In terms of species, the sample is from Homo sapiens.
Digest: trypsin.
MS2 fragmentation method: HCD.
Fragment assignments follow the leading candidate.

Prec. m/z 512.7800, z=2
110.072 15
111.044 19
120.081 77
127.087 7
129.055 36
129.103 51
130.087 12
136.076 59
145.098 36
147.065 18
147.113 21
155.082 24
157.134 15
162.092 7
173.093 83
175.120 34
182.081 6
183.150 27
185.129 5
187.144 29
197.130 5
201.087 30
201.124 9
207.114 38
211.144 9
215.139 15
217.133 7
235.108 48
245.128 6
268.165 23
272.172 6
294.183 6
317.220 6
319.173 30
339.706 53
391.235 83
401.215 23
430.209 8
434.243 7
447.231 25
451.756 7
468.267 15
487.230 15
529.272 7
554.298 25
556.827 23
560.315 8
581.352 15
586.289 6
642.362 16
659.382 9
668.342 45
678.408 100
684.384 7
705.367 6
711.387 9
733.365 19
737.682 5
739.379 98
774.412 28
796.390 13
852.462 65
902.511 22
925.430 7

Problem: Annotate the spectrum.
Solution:
y1 +K 147.11
y2 +F 294.18
y3 +P 391.24
y4 +Y 554.30
y5 +N 668.34
y6 +A 739.38
y7 +L 852.46
b2 +AT 173.09
y1-H2O 129.10
y1-NH3 130.09
b2-H2O 155.08
b3-H2O 268.17
a2 145.10
internal LA-CO 157.13
internal LA 185.13
internal TL-CO 187.14
internal TL-H2O 197.13
internal TL 215.14
internal PF-CO 217.13
internal PF 245.13
imm(F) 120.08
imm(Y) 136.08

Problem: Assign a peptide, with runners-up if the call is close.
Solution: ATLANYPFK
How sure: 99%

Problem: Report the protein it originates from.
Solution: Protein dispatched homolog 1 (DISP1, Q96F81), residues 248 to 256.